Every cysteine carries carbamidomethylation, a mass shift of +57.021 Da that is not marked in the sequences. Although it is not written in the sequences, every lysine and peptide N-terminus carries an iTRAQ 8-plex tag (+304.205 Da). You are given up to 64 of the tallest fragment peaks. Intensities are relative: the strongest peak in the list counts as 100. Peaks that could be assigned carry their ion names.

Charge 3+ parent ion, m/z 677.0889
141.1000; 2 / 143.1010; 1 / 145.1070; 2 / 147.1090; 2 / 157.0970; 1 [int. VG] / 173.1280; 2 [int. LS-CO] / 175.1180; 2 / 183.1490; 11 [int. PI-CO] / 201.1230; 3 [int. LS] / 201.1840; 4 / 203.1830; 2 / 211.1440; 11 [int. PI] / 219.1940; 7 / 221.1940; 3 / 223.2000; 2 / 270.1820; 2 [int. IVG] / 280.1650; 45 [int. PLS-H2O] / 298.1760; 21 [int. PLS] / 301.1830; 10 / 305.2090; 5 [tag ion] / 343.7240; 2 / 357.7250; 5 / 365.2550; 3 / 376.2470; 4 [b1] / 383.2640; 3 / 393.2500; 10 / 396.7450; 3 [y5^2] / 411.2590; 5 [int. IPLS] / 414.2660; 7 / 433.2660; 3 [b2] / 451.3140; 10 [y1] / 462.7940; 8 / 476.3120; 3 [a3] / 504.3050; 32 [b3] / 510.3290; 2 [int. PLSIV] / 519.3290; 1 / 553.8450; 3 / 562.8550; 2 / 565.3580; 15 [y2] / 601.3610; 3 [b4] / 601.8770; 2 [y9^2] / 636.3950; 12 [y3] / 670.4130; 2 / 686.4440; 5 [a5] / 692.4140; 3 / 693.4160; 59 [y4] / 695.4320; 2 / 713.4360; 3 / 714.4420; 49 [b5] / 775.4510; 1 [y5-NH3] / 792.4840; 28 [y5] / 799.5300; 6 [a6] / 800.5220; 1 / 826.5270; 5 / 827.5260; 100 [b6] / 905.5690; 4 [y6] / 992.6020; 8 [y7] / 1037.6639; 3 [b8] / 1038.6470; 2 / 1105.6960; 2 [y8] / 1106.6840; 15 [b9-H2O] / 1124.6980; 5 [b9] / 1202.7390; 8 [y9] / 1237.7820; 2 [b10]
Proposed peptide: AGAPIIPLSIVGANK
Confidence: 99%
Elemental formula: C79[13C]14H161N23[15N]2O24
Mass error: -5.3 ppm
Source protein: 1-acyl-sn-glycerol-3-phosphate acyltransferase (PTTT1_LOCUS38410, A0A8J9T237)
Residues: 105-119
Precursor neutral mass: 2028.245 Da
Order not fixed by the main ion series: none

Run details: The biological source of the sample is Phaeodactylum tricornutum. Conditions of this sample: material: cells. Protease used: trypsin. MS/MS acquired on LTQ Orbitrap Velos.